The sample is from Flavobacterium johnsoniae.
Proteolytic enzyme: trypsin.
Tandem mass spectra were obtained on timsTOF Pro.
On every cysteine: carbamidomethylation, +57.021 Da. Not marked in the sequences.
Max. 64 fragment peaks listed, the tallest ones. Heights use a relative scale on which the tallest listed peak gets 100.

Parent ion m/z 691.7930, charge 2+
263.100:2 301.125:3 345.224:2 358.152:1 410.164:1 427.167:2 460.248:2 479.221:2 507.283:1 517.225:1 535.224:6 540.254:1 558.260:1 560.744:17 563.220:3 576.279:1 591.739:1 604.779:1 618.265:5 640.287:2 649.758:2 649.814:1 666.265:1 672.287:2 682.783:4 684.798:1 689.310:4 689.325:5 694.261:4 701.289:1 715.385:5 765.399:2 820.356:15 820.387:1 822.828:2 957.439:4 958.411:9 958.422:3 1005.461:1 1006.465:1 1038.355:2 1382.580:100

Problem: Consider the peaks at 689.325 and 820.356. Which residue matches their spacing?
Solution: The interval measures 131.031 and matches methionine (M), residue mass 131.040.

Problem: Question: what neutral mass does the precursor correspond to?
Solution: Neutral mass = 2 × (m/z − 1.00728) = 1381.571 Da.

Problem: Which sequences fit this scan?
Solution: FDYHMNDDLGR, 0.99

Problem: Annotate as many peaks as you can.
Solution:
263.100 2 b2
301.125 3 none
345.224 2 y3
358.152 1 none
410.164 1 none
427.167 2 none
460.248 2 y4
479.221 2 y8 2+
507.283 1 none
517.225 1 none
535.224 6 a4
540.254 1 none
558.260 1 y5-NH3
560.744 17 y9 2+
563.220 3 b4
576.279 1 none
591.739 1 none
604.779 1 none
618.265 5 y10 2+
640.287 2 none
649.758 2 none
649.814 1 none
666.265 1 a5
672.287 2 y6-NH3
682.783 4 precursor-H2O 2+
684.798 1 none
689.310 4 none
689.325 5 y6
694.261 4 b5
701.289 1 none
715.385 5 none
765.399 2 none
820.356 15 y7
820.387 1 none
822.828 2 none
957.439 4 none
958.411 9 none
958.422 3 none
1005.461 1 none
1006.465 1 none
1038.355 2 b8
1382.580 100 precursor

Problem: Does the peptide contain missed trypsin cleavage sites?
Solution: The peptide contains none.

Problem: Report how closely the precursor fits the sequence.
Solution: The error is -0.5 ppm, given a calculated m/z of 691.7933.